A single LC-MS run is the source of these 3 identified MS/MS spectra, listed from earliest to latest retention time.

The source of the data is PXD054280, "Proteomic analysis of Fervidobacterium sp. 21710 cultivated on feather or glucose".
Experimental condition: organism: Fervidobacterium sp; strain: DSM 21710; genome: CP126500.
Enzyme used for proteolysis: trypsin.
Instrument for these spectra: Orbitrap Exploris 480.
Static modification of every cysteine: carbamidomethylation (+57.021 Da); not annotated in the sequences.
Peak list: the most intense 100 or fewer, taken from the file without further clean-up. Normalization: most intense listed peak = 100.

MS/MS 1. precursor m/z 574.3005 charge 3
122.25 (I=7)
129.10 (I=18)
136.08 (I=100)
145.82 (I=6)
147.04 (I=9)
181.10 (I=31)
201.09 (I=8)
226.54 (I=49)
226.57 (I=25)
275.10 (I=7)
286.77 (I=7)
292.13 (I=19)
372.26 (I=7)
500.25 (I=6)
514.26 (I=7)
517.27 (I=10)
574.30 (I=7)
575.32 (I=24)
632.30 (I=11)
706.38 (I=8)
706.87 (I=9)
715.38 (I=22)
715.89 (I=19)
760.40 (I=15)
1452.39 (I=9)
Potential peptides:
1. YQAELDKIKDQNQK (prob. 90%)
Mods: none; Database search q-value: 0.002; Measured neutral mass: 1719.880 Da; Order not shown by the fragments: Y1-Q2, A3-I8, Q11-K14
Interpreted peaks: y1-H2O = 129.10; imm(Y) = 136.08; internal AE = 201.09; b2-NH3 = 275.10; b2 = 292.13; y4-NH3 = 500.25; y4 = 517.27; p+++ = 574.30; y5 = 632.30; y12-H2O++ = 706.38; y12-NH3++ = 706.87; y12++ = 715.38; y12++ iso1 = 715.89; y6 = 760.40

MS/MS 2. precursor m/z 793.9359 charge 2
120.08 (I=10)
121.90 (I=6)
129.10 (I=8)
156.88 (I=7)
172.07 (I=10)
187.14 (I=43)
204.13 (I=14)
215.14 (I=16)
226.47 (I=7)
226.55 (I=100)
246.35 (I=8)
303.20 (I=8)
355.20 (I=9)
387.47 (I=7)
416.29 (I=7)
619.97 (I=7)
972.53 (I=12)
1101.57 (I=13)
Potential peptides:
1. TLSALEDDNLVLVGK (prob. 90%)
Mods: none; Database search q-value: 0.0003; Measured neutral mass: 1585.857 Da; Order not shown by the fragments: T1-L2, S3-L5, D7-V11, G14-K15
Interpreted peaks: y1-H2O = 129.10; a2 = 187.14; y2 = 204.13; b2 = 215.14; y3 = 303.20; b4-H2O = 355.20; y4 = 416.29; y9 = 972.53; y10 = 1101.57

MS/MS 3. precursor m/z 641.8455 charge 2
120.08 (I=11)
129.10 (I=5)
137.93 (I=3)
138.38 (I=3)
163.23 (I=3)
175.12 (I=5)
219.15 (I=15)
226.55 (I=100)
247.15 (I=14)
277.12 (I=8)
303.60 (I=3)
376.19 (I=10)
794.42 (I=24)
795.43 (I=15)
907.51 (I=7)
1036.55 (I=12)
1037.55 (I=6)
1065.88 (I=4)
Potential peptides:
1. VFELPFFVER (prob. 90%)
Mods: none; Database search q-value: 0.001; From protein: S9 family peptidase (ENT78_05435, A0A7V4NEA0); Location: 111-120; Measured neutral mass: 1281.676 Da; Order not shown by the fragments: V1-F2, P5-E9
Interpreted peaks: imm(F) = 120.08; y1 = 175.12; a2 = 219.15; b2 = 247.15; internal FE = 277.12; b3 = 376.19; y6 = 794.42; y6 iso1 = 795.43; y7 = 907.51; y8 = 1036.55; y8 iso1 = 1037.55